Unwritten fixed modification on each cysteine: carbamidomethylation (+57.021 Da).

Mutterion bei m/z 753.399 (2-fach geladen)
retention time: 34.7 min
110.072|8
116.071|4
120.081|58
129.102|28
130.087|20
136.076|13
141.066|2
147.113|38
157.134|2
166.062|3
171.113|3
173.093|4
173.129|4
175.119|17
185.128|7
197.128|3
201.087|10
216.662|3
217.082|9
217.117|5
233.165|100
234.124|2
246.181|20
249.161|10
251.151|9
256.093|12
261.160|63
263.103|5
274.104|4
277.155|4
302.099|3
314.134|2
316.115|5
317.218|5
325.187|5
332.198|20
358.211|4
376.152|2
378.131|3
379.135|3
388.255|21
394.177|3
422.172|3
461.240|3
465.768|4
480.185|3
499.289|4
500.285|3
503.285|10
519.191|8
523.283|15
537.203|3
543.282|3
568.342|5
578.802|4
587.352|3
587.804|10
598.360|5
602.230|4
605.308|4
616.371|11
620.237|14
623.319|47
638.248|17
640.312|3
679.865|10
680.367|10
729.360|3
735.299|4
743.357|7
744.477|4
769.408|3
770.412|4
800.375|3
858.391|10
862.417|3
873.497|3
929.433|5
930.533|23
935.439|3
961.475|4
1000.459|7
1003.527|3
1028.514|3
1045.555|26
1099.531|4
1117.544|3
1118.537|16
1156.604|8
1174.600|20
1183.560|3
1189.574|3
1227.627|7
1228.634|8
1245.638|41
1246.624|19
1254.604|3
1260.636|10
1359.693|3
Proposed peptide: FLAEN(deam)GEKIDAAVK
Confidence in the match: very strong, 99%
Monoisotopic mass: 1504.7773 Da
Bonds covered: 12 of 13
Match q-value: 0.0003
Protein match: Chaperone protein DnaK (dnaK, Q0RBC4)
Stretches of unproven order: E7-K8
Matched peaks:
- 147.113: y1
- 246.181: y2
- 317.218: y3
- 388.255: y4
- 503.285: y5
- 616.371: y6
- 873.497: y8
- 930.533: y9
- 465.768: y9 2+
- 1045.555: y10
- 523.283: y10 2+
- 1174.600: y11
- 587.804: y11 2+
- 1245.638: y12
- 623.319: y12 2+
- 679.865: y13 2+
- 261.160: b2
- 332.198: b3
- 461.240: b4
- 1003.527: b9
- 1118.537: b10
- 1189.574: b11
- 1359.693: b13
- 129.102: y1-H2O
- 130.087: y1-NH3
- 598.360: y6-H2O
- 1028.514: y10-NH3
- 1156.604: y11-H2O
- 578.802: y11-H2O 2+
- 1227.627: y12-H2O
- 233.165: a2
- 157.134: int. LA-CO
- 171.113: int. AV
- 173.093: int. AE-CO
- 185.128: int. LA
- 201.087: int. AE
- 302.099: int. EN(deam)G
- 316.115: int. AEN(deam)
- 120.081: immonium F
- 680.367: y13 2+ iso1
- 1228.634: y12-H2O iso1

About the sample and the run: Derived from Frankia alni ACN14a. Recorded for this sample: strain: ACN14a. Proteins were digested with trypsin. Measurements were performed with Q Exactive as the instrument.